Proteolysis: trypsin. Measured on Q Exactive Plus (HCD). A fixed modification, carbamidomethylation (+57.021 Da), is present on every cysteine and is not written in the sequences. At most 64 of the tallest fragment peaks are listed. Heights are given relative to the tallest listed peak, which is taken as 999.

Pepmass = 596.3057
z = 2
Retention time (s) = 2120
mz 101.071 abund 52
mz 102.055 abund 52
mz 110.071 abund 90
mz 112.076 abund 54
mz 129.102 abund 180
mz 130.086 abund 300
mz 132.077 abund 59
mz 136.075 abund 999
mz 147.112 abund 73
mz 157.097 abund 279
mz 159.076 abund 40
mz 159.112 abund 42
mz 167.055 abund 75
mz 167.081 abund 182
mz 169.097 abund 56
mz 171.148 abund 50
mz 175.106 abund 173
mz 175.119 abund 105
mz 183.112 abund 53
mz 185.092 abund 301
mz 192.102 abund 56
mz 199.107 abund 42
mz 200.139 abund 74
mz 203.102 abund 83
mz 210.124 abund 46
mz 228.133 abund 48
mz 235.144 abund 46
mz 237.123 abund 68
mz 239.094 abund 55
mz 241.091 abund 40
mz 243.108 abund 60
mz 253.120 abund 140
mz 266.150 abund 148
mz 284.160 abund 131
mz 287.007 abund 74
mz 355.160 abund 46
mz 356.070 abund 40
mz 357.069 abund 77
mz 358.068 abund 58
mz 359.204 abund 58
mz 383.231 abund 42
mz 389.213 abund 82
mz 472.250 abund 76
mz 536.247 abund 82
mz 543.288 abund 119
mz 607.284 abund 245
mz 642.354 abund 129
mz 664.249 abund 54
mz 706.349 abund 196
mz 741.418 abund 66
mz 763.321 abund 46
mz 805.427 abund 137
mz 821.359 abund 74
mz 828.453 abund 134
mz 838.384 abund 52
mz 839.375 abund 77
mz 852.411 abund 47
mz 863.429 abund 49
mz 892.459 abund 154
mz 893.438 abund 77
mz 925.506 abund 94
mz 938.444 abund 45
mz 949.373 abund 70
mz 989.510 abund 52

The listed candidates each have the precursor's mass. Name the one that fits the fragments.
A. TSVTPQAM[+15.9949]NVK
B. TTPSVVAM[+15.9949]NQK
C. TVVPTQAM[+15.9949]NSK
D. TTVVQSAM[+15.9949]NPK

Final answer: B, TTPSVVAM[+15.9949]NQK.

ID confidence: 99%
Matched peaks: 101.071 Q immonium; 129.102 y1-H2O; 130.086 y1-NH3; 147.112 y1; 175.106 a2; 185.092 b2-H2O; 203.102 b2; 266.150 int(PSV-H2O); 284.160 int(PSV); 383.231 int(PSVV); 389.213 y3; 472.250 y4-CH4SO; 536.247 y4; 543.288 y5-CH4SO; 607.284 y5; 642.354 y6-CH4SO; 706.349 y6; 741.418 y7-CH4SO; 805.427 y7; 828.453 y8-CH4SO; 892.459 y8; 925.506 y9-CH4SO; 989.510 y9